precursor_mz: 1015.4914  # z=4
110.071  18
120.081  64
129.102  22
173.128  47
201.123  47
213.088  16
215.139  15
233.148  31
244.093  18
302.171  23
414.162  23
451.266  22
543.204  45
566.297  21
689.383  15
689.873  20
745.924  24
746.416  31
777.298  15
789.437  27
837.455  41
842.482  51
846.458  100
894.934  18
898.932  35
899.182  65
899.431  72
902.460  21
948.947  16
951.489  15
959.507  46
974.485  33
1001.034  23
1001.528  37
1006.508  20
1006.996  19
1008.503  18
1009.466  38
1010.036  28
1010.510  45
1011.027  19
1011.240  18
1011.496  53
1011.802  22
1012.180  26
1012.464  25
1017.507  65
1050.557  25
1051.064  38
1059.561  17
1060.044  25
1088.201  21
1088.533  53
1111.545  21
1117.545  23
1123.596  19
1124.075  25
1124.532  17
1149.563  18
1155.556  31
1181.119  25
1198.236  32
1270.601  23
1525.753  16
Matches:
#1 SILHDAELRIQTLSNPETVQDKTDTDEPDSNEFSLT, 0.99
Precursor error: +3.1 ppm; Share of listed intensity explained: 62%; Bonds covered: 18 of 35; Protein match: Exodeoxyribonuclease 7 small subunit (xseB, B2UMV0); Position in protein: 51-86; Observed mass: 4057.936 Da
Fragment matches: {"846.46": "b15++", "1017.51": "b27+++", "120.08": "imm F", "1011.50": "prec-NH3++++ M+1", "1088.53": "b29+++ M+1", "173.13": "a2", "201.12": "b2", "959.51": "b17++", "543.20": "internal PDSNE", "837.46": "b15-H2O++", "1009.47": "y9", "1051.06": "b19-NH3++", "1001.53": "b18-NH3++", "974.49": "b26+++", "1198.24": "b32+++", "233.15": "y2", "1010.04": "b18++", "789.44": "b14++", "1050.56": "b19-H2O++", "1181.12": "b21++", "745.92": "b13++", "302.17": "y3-H2O", "1001.03": "b18-H2O++", "414.16": "internal PDSN", "451.27": "b4", "566.30": "b5", "902.46": "b24+++", "1088.20": "b29+++", "1123.60": "b20++", "244.09": "internal QD", "1011.24": "prec-NH3++++", "110.07": "imm H", "1059.56": "b19++", "1525.75": "b27++", "213.09": "internal PD", "689.38": "b12++", "215.14": "y2-H2O"}

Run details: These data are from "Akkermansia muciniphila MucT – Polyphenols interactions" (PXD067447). Sample origin: Akkermansia muciniphila ATCC BAA-835. Sample conditions: strain: MucT (ATCC BAA-835); material: cells; medium: basal medium; treatment: vehicle control; time: 12 h. The digesting enzyme was trypsin. Peptides were fragmented with HCD and the spectra were recorded on Orbitrap Exploris 480.